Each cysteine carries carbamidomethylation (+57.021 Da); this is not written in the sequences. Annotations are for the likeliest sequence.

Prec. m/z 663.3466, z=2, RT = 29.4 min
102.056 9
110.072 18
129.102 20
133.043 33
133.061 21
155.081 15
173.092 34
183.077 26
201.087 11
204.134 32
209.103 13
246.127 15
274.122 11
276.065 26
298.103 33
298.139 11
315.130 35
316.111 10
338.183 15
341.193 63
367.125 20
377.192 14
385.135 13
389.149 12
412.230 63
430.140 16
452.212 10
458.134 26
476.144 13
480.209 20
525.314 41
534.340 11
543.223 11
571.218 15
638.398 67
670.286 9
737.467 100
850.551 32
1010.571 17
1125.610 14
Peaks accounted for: 737.467 -> y7; 638.398 -> y6; 412.230 -> y4; 341.193 -> y3; 525.314 -> y5; 173.092 -> a2; 133.043 -> imm C(cam); 298.103 -> b3-H2O; 850.551 -> y8; 204.134 -> y2; 458.134 -> b4-H2O; 276.065 -> internal DC; 183.077 -> b2-H2O; 129.102 -> y1-H2O; 110.072 -> imm H; 571.218 -> b5-H2O; 246.127 -> internal CI-CO; 1125.610 -> y10; 209.103 -> internal AH; 476.144 -> b4; 389.149 -> internal DCI; 274.122 -> internal CI; 201.087 -> b2; 316.111 -> b3; 102.056 -> a1; 670.286 -> b6-H2O
Peptide matches:
* EADCIVLIAHGK - 99%
Modified residues: only the fixed ones | Error: -1.7 ppm | Intensity explained: 77% | Cleavages seen: 9 of 11 | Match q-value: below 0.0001 | Precursor neutral mass: 1324.679 Da | Order taken from the database: E1-A2, G11-K12

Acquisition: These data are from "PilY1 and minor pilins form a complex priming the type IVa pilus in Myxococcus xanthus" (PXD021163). Source organism: Myxococcus xanthus DK 1622. The proteins were cleaved with trypsin. Spectra were acquired on Q Exactive.